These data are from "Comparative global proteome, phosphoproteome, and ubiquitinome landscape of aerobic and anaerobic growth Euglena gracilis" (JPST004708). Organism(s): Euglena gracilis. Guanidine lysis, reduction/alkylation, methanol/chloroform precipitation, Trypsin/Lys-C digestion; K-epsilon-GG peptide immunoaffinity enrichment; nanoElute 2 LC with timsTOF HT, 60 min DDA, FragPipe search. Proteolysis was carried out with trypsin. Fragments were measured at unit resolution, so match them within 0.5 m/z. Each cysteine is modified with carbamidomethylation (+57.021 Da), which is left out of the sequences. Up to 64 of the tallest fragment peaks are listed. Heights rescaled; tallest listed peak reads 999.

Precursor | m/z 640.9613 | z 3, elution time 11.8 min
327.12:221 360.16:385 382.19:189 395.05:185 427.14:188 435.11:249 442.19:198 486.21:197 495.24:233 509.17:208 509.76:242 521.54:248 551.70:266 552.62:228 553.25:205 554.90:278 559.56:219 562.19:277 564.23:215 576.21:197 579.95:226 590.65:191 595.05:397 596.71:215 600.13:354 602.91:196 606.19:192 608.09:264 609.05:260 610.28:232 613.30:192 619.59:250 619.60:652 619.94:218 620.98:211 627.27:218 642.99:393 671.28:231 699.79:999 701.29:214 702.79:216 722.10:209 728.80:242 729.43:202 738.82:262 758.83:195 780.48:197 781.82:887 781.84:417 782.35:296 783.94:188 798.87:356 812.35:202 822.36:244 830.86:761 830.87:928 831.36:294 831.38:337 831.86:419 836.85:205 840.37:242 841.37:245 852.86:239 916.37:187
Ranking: {"LM[+15.9949]VYGSHM[+15.9949]SHDLHYAK": "99%"}
Precursor error: -2.0 ppm
Explained intensity: 20%
Bond coverage: 5 of 15
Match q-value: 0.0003
From protein: Glutathione reductase (gr, A0A7I8I5R5)
Residues: 58-73
Observed mass: 1919.862 Da
Annotated peaks:
360.16 → b3
559.56 → y9++
671.28 → y11++
699.79 → y12++
781.82 → y13++
830.87 → y14++